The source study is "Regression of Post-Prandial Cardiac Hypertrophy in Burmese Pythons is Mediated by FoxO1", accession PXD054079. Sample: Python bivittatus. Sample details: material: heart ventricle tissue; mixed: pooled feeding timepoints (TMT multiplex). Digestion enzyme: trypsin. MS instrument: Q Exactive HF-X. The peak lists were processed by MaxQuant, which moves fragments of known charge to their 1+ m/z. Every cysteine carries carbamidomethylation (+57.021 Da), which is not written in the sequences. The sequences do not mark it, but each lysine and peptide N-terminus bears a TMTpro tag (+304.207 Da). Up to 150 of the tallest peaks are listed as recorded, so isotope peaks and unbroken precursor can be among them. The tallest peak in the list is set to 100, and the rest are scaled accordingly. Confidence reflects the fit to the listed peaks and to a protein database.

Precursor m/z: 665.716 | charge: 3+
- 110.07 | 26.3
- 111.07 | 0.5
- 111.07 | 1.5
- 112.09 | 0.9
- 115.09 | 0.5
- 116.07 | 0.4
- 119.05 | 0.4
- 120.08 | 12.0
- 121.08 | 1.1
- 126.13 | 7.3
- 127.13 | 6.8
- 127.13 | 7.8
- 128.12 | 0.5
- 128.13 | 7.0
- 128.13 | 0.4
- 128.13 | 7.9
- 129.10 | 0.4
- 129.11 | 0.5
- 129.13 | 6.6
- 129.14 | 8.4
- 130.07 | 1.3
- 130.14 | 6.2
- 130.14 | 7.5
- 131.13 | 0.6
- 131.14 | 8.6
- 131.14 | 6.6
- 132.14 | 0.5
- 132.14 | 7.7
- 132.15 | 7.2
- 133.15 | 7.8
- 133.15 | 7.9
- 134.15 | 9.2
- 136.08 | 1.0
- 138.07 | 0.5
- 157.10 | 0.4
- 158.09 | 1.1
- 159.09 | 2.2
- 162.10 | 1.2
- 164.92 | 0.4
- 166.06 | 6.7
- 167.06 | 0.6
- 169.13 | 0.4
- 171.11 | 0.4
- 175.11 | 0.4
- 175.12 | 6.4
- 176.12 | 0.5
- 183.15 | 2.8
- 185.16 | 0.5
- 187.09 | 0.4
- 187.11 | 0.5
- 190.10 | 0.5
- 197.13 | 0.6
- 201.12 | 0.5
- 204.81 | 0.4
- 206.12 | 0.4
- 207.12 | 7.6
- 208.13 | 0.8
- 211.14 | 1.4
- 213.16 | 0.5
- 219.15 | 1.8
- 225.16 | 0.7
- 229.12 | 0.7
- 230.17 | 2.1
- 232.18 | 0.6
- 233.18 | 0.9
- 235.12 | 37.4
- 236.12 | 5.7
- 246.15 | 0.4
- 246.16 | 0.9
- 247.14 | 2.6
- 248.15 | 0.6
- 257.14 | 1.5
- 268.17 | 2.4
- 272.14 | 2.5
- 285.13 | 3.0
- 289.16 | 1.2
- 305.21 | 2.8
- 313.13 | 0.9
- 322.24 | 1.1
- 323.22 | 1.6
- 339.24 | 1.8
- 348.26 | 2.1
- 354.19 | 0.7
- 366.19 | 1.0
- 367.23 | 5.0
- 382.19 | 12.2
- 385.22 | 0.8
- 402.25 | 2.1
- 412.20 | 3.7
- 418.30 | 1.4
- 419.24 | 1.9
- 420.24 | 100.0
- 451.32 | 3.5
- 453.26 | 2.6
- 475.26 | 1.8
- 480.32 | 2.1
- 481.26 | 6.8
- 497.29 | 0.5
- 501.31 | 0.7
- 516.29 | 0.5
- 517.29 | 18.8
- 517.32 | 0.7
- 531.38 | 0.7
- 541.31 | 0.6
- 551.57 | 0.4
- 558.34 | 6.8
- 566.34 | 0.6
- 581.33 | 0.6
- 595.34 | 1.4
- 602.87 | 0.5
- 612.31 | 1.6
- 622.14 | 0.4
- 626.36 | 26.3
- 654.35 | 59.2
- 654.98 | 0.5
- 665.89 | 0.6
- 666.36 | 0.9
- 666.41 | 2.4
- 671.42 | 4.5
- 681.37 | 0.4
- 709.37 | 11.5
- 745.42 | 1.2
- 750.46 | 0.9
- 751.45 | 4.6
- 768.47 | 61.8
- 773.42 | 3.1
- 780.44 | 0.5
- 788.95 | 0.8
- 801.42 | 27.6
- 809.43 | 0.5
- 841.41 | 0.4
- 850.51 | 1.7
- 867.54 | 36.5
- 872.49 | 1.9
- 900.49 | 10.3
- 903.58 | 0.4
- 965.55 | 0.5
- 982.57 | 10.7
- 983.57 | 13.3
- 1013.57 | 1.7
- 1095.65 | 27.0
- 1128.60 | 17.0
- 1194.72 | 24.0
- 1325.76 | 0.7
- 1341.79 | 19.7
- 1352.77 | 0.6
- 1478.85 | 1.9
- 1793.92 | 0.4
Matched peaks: 110.07 Imm-H, 111.07 Imm-H isotope, 112.09 Imm-R-NH3, 120.08 Imm-F, 121.08 Imm-F isotope, 126.13 reporter ion, 127.13 reporter ion, 127.13 reporter ion, 128.12 reporter ion, 128.13 reporter ion, 128.13 reporter ion, 128.13 reporter ion, 129.10 int. GV-CO, 129.11 Imm-R, 129.13 reporter ion, 129.14 reporter ion, 130.14 reporter ion, 130.14 reporter ion, 131.13 reporter ion, 131.14 reporter ion, 131.14 reporter ion, 132.14 reporter ion, 132.14 reporter ion, 132.15 reporter ion, 133.15 reporter ion, 133.15 reporter ion, 134.15 reporter ion, 157.10 int. GV, 158.09 y1-NH3, 169.13 int. VP-CO, 171.11 int. LG, 175.12 y1, 176.12 y1 isotope, 183.15 int. PL-CO, 185.16 int. VL-CO, 197.13 int. VP, 201.12 int. LD-CO, 207.12 int. PH-CO, 208.13 int. PH-CO isotope, 211.14 int. PL, 213.16 int. VL, 219.15 int. FV-CO, 229.12 int. LD, 235.12 int. PH, 236.12 int. PH isotope, 247.14 int. FV, 248.15 int. FV isotope, 257.14 int. HF-CO, 268.17 int. PLG, 272.14 y2-NH3, 285.13 int. HF, 289.16 y2, 305.21 tag ion, 367.23 int. VPLG, 382.19 int. PHF, 385.22 y3-NH3, 402.25 y3, 420.24 b1, 475.26 int. FVLD, 480.32 int. PLGVI, 481.26 int. PHFV, 497.29 int. HFVL, 501.31 y4, 517.29 b2, 541.31 y5-NH3, 558.34 y5, 626.36 a3, 654.35 b3, 671.42 y6, 709.37 int. PHFVLD, 751.45 y7-NH3, 768.47 y7, 773.42 a4, 801.42 b4, 850.51 y8-NH3, 867.54 y8, 872.49 a5, 900.49 b5, 965.55 y9-NH3, 982.57 y9, 983.57 y9 isotope, 1013.57 b6, 1095.65 y10, 1128.60 b7, 1194.72 y11, 1341.79 y12, 1478.85 y13
Putative peptide: DPHFVLDVPLGVINR
Match confidence: very high, 99%
Elemental formula: C86[13C]7H148N22[15N]2O24; Intensity explained: 92%; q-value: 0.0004; Taxon: Python bivittatus; Precursor neutral mass: 1994.126 Da